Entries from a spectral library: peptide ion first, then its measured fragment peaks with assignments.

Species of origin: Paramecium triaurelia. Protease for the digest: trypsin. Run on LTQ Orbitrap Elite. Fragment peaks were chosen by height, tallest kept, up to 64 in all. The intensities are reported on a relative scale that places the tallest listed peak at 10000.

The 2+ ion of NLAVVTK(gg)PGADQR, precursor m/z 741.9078
110.071 [154]
143.118 [132]
147.113 [240]
171.121 [297]
175.119 [152] "y1"
183.123 [238]
200.139 [2446] "a2"
211.118 [157]
228.134 [5244] "b2"
246.181 [379]
271.174 [731] "a3"
282.150 [401]
299.171 [7402] "b3"
303.178 [2715] "y2"
344.193 [335] "int(TK(gg))"
353.218 [302]
370.243 [306] "a4"
381.214 [301] "b4-NH3"
384.223 [131]
398.240 [4075] "b4"
403.194 [122]
418.204 [224] "y3"
425.252 [207] "int(VTK(gg)-H2O)"
443.260 [451] "int(VTK(gg))"
452.267 [152]
456.321 [228]
469.285 [371]
480.255 [380]
493.755 [719] "y8^2"
497.275 [1599]
514.227 [591]
534.284 [123] "y9-H2O^2"
543.291 [714] "y9^2"
546.264 [297] "y5"
563.317 [601]
592.824 [579] "y10^2"
595.361 [115]
598.358 [429] "b6"
613.361 [589]
619.337 [116] "y11-H2O^2"
626.291 [217] "y6-NH3"
628.344 [881] "y11^2"
643.317 [10000] "y6"
649.362 [176]
653.292 [292]
684.887 [566] "y12^2"
689.878 [305]
724.374 [165]
731.429 [135]
733.389 [605] "parent-NH3^2"
754.338 [144]
822.485 [530] "b7-H2O"
832.479 [363]
840.495 [800] "b7"
885.456 [2196] "y7"
968.495 [143] "y8-H2O"
986.504 [6758] "y8"
1011.438 [237]
1029.450 [274]
1067.561 [158] "y9-H2O"
1085.573 [7090] "y9"
1184.641 [3406] "y10"
1239.590 [313]
1255.680 [2252] "y11"
Reliability: good, 90%

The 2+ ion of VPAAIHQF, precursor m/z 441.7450
101.070 [213] "immonium Q"
120.080 [265] "immonium F"
126.057 [219]
136.075 [395]
141.103 [592]
147.107 [154]
169.117 [1467]
175.118 [119]
197.129 [515] "b2"
200.109 [102]
217.135 [179]
219.639 [411]
226.130 [191]
240.135 [394] "int(PAA)"
245.141 [352]
246.165 [255]
251.147 [167]
254.155 [356]
266.126 [385] "int(HQ)"
277.112 [455]
288.203 [133]
294.146 [552] "y2"
295.674 [479]
309.671 [2111]
318.676 [905]
325.214 [278]
339.203 [133] "b4"
341.218 [1218]
343.220 [986]
353.218 [321] "int(PAAI)"
368.210 [111]
370.705 [348]
383.698 [1393] "y7-NH3^2"
392.211 [10000] "y7^2"
401.288 [240]
410.231 [186]
412.224 [269]
426.222 [1039]
431.204 [1600] "y3"
438.271 [1047]
450.245 [242] "int(AIHQ)"
462.283 [482]
475.757 [625]
490.277 [1343] "int(PAAIH)"
521.283 [669]
544.287 [411] "y4"
589.347 [175] "b6"
598.298 [250] "y5-NH3"
615.326 [1517] "y5"
618.336 [434] "int(PAAIHQ)"
626.325 [274]
639.335 [195]
669.330 [407] "y6-NH3"
686.363 [3103] "y6"
783.416 [1674] "y7"
851.439 [374]
Reliability: firm, 99%

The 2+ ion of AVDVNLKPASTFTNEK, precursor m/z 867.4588
129.101 [588] "y1-H2O"
143.117 [418] "a2"
147.113 [313] "y1"
171.112 [369] "b2"
187.108 [242]
200.139 [161] "int(NL-CO)"
204.086 [128]
228.134 [265] "int(NL)"
242.186 [199] "int(LK)"
258.144 [219] "a3"
276.155 [328] "y2"
286.139 [2417] "b3"
327.202 [197] "int(VNL)"
329.146 [782] "int(DVN)"
339.201 [229]
357.210 [840] "a4"
373.171 [222] "y3-NH3"
385.207 [1003] "b4"
390.197 [545] "y3"
398.239 [121]
400.182 [322]
438.250 [163]
442.229 [408] "int(DVNL)"
454.232 [274]
474.220 [122] "y4-NH3"
482.223 [313] "b5-NH3"
491.246 [688] "y4"
496.240 [273]
499.251 [1417] "b5"
513.266 [972]
553.299 [135]
561.794 [312] "y10^2"
567.313 [310]
584.340 [438] "a6"
595.309 [434] "b6-NH3"
612.335 [1885] "b6"
632.338 [111]
638.314 [342] "y5"
675.357 [819] "y12^2"
724.892 [1461] "y13^2"
766.360 [322]
782.404 [1294] "y14^2"
791.883 [313]
794.406 [249] "b15^2"
826.393 [477] "y7"
845.436 [225]
858.950 [1593] "parent-NH3^2"
897.433 [253] "y8"
908.517 [112] "b9"
927.458 [918]
976.469 [713] "y9-H2O"
994.484 [10000] "y9"
1026.529 [127]
1096.594 [137] "b11"
1122.580 [2932] "y10"
1235.665 [1017] "y11"
1243.670 [250] "b12"
1332.673 [417] "y12-NH3"
1344.719 [191] "b13"
1349.709 [1403] "y12"
1458.761 [197] "b14"
1587.810 [245] "b15"
Reliability: firm, 99%